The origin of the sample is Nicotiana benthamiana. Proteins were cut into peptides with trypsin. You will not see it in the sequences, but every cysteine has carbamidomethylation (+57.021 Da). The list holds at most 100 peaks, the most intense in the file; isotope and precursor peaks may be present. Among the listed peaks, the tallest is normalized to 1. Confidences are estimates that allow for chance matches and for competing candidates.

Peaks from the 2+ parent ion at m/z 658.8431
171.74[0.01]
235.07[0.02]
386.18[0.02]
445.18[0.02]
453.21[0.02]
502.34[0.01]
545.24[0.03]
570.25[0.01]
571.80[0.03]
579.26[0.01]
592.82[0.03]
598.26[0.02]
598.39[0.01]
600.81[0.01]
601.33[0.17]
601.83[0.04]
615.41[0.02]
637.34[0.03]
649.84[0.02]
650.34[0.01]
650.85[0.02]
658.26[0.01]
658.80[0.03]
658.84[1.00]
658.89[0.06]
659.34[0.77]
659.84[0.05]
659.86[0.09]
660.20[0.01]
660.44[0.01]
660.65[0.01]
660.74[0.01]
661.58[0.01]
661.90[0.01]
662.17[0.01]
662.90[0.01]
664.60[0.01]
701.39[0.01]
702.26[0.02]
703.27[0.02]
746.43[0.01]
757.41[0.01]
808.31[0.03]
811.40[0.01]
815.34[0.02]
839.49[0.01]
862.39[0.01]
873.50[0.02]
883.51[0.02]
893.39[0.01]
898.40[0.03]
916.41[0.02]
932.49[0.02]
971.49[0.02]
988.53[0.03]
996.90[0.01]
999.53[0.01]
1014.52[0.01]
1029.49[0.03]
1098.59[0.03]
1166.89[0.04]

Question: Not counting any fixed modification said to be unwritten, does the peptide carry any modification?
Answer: No, nothing to report.

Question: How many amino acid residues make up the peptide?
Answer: Residue count: 11.

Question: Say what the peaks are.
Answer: 502.34 y4, 615.41 y5 +I, 873.50 y7 +EE, 988.53 y8 +D, 601.33 y10^2 +GR, 702.26 b6, 815.34 b7 +I, 916.41 b8 +T, 1029.49 b9 +I, 598.39 y5-17, 971.49 y8-17, 592.82 y10-17^2, 898.40 b8-18, 649.84 prec-18^2, 658.84 prec^2, 650.34 prec-18^2 iso1, 659.34 prec^2 iso1, 659.84 prec^2 iso2

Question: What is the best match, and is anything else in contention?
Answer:
1) DGRDEEITILR	99%

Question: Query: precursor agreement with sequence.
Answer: Error in ppm: -1.2 (calculated m/z 658.8439).

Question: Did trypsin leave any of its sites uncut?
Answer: Missed after R3; count 1.